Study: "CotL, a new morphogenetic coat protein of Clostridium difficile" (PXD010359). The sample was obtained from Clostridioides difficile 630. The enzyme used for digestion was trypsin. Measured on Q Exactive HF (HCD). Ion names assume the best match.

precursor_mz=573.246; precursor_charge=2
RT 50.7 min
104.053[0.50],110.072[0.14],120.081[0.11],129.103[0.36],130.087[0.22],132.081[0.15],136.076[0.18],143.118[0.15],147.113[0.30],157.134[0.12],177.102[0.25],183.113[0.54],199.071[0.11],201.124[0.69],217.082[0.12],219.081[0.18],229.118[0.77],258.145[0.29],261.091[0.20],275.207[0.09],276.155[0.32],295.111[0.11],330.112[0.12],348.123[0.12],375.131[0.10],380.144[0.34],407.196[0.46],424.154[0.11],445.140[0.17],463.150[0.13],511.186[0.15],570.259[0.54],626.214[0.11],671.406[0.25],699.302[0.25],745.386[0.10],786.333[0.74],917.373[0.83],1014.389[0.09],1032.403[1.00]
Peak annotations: 147.113 y1; 276.155 y2; 407.196 y3; 570.259 y4; 699.302 y5; 786.333 y6; 917.373 y7; 1032.403 y8; 229.118 b2; 129.103 y1-H2O; 130.087 y1-NH3; 258.145 y2-H2O; 1014.389 y8-H2O; 201.124 a2; 199.071 int SE-H2O; 217.082 int SE; 219.081 int MS; 261.091 int ME; 295.111 int YM; 330.112 int MSE-H2O; 348.123 int MSE; 380.144 int SEY; 424.154 int EYM; 463.150 int DMSE; 511.186 int MSEY; 104.053 immonium M; 136.076 immonium Y
First choice: IDMSEYMEK
Estimated confidence: almost certain
Modifications: none
Formula: C48H76N10O18S2
Matched intensity: 80%
Backbone bonds with an ion: 8 of 8